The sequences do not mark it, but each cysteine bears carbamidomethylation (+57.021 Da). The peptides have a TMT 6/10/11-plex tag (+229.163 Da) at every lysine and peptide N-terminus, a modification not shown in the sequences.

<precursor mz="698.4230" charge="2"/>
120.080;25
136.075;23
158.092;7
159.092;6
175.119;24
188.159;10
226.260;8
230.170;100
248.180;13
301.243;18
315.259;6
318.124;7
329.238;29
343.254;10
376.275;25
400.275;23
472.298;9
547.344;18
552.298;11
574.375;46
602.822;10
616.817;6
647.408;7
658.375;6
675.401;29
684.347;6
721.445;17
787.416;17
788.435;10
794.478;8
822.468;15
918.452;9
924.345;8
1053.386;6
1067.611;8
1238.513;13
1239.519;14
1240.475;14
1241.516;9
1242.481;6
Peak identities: 376.275 = y1 +K | 574.375 = y3 +PT | 721.445 = y4 +F | 1067.611 = y7 +AFQ | 329.238 = b1 +V | 400.275 = b2 +A | 547.344 = b3 +F | 675.401 = b4 +Q | 822.468 = b5 +F | 658.375 = b4-NH3 | 301.243 = a1 | 647.408 = a4 | 794.478 = a5 | 120.080 = immonium F | 230.170 = tag ion
Proposed peptide: VAFQFPTK
Match probability: 99%
Lower-ranked matches: n/a
Mods: only the fixed ones; Calculated mass: 1394.8328 Da; Matched intensity: 59%; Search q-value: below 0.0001; Protein match: Cell division cycle-associated 7-like protein (CDCA7L, Q96GN5); Organism: Homo sapiens; Measured neutral mass: 1394.831 Da; Order not shown by the fragments: P6-T7

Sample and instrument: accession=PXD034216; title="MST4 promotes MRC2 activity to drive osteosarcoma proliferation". The sample was prepared from Homo sapiens. Sample details: strain: SaOS-2; material: osteosarcoma cells; tmt mix: MST4 overexpression and empty vector control, three replicates each. Digestion: trypsin. The spectra come from Orbitrap Fusion, and fragmentation was by HCD.